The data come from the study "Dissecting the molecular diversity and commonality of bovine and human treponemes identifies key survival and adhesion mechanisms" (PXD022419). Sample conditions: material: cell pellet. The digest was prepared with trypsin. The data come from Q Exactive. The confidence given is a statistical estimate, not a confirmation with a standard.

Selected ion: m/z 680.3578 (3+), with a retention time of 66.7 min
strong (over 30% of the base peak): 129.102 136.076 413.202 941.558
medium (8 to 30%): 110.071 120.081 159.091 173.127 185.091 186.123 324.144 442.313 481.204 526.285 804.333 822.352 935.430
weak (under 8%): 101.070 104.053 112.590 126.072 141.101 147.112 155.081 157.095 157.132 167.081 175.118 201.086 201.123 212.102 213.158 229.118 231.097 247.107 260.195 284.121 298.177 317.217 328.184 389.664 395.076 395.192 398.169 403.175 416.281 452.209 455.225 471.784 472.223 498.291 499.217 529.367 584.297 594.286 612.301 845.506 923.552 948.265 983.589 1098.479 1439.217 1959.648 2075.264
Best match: WHPGENTLYPSIDLVGKI
Probability: 90%
Mods: none
Monoisotopic mass: 2038.0524 Da
Precursor error: -0.4 ppm
Matched intensity: 70%
Backbone bonds with an ion: 8 of 17
Source protein: Alkyl hydroperoxide reductase C (HMPREF9195_01666, A0AA87TEP1)
Neutral mass: 2038.052 Da
Fragment matches: 110.071 immonium H, 129.102 VG-CO internal, 136.076 immonium Y, 155.081 PG internal, 157.095 VG internal, 159.091 immonium W, 167.081 PS-H2O internal, 173.127 SI-CO internal, 185.091 PS internal, 186.123 GK internal, 201.123 SI internal, 213.158 LV internal, 229.118 ID internal, 260.195 y2, 284.121 PGE internal, 317.217 y3, 324.144 b2, 328.184 DLV internal, 413.202 PSID internal, 416.281 y4, 526.285 PSIDL internal, 529.367 y5, 804.333 b7-H2O, 822.352 b7, 923.552 y9-H2O, 935.430 b8, 941.558 y9, 1098.479 b9